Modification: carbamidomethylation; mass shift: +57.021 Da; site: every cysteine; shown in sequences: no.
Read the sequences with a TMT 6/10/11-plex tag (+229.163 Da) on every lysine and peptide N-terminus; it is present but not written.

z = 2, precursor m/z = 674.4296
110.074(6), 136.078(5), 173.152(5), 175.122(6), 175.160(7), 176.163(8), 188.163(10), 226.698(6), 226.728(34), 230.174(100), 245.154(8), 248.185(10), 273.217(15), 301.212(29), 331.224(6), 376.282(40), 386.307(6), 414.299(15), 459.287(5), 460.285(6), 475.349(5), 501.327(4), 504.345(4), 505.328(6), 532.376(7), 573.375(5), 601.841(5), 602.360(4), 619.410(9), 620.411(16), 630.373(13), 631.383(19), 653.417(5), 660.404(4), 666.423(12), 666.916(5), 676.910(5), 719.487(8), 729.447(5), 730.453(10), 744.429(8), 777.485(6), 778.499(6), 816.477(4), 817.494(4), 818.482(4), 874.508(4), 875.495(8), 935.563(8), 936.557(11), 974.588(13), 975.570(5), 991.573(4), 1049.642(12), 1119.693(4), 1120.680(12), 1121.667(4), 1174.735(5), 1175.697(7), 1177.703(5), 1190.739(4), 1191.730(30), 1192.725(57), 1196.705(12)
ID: ALSEVSGVK - 0.99
Modifications: only the fixed ones
Precursor error: +20.1 ppm
Explained intensity: 36%
Cleavages seen: 8 of 8
Residues whose order the peaks leave open: none
Peak identities:
| m/z | ion |
|---|---|
| 376.282 | y1+ |
| 475.349 | y2+ |
| 532.376 | y3+ |
| 619.410 | y4+ |
| 301.212 | b1+ |
| 414.299 | b2+ |
| 501.327 | b3+ |
| 630.373 | b4+ |
| 729.447 | b5+ |
| 816.477 | b6+ |
| 273.217 | a1+ |
| 386.307 | a2+ |
| 230.174 | tag ion |
| 817.494 | b6+ iso1 |

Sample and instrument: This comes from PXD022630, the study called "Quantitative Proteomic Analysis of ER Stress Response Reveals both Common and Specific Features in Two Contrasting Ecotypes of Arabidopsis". Material from Arabidopsis thaliana was analysed. Experimental condition: material: whole seedlings. The enzyme used for digestion was trypsin. Mass spectrometer: Q Exactive. Fragmentation method: HCD.